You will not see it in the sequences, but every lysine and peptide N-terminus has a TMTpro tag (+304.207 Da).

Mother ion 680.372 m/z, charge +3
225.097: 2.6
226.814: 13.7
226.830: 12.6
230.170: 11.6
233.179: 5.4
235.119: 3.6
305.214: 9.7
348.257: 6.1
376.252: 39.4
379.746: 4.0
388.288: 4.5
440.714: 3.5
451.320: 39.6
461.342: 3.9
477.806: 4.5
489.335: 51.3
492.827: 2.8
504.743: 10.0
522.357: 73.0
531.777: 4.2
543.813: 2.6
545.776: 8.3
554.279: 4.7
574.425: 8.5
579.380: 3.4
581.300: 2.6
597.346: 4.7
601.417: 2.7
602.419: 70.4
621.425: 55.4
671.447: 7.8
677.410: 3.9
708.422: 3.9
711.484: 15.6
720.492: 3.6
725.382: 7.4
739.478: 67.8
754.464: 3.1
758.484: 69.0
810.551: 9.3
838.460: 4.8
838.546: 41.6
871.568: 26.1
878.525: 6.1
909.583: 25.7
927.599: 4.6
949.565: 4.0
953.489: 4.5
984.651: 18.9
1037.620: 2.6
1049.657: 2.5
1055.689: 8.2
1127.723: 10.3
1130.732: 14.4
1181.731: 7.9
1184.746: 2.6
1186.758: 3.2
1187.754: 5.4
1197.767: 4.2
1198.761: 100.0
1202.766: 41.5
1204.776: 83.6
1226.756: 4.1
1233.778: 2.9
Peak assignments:
451.320,y1 +K
579.380,y2 +Q
708.422,y3 +E
878.525,y5 +GL
949.565,y6 +A
543.813,y7 2+ +H
725.382,b4
838.460,b5 +I
953.489,b6 +N[Deamidated]
545.776,b7 2+ +H
581.300,b8 2+ +A
305.214,intact tag
Interpretation: DGTFIN[Deamidated]HAGLEQK
Estimated confidence: uncertain
Next best: none
Observed mass: 2038.094 Da

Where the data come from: Protease: trypsin. Acquisition instrument: Orbitrap Fusion Lumos.